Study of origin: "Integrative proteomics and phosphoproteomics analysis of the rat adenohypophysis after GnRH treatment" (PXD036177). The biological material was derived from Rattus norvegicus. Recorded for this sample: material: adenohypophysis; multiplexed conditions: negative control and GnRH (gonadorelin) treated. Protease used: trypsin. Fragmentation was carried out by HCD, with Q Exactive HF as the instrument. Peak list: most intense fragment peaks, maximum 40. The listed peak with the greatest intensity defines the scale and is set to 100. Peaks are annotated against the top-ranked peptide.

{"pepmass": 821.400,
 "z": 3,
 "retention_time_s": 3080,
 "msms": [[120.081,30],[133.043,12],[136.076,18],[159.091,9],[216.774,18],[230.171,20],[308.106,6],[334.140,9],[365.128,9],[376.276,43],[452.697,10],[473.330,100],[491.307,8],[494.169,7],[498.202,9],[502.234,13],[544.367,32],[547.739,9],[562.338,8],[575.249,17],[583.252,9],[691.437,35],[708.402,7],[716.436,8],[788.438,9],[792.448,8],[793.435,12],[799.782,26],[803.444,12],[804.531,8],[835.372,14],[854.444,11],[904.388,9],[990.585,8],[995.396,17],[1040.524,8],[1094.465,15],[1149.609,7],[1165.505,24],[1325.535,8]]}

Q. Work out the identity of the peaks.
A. 376.276 [y1 +K[+229.1629]], 473.330 [y2 +P], 544.367 [y3 +A], 691.437 [y4 +F], 804.531 [y5 +L], 990.585 [y7 +GE], 575.249 [b3 +[+229.1629]-DDD], 835.372 [b5 +PY], 995.396 [b6 +C[+57.0215]], 1094.465 [b7 +V], 1165.505 [b8 +A], 1325.535 [b9 +C[+57.0215]], 308.106 [internal-C[+57.0215]F], 334.140 [internal-FGE], 365.128 [internal-C[+57.0215]FG], 494.169 [internal-C[+57.0215]FGE], 120.081 [imm. F], 133.043 [imm. C(cam)], 136.076 [imm. Y], 230.171 [tag ion]

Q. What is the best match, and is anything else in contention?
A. [+229.1629]-DDDPYC[+57.0215]VAC[+57.0215]FGELFAPK[+229.1629]
Estimated confidence: secure, 99%

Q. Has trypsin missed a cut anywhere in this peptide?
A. Zero missed sites.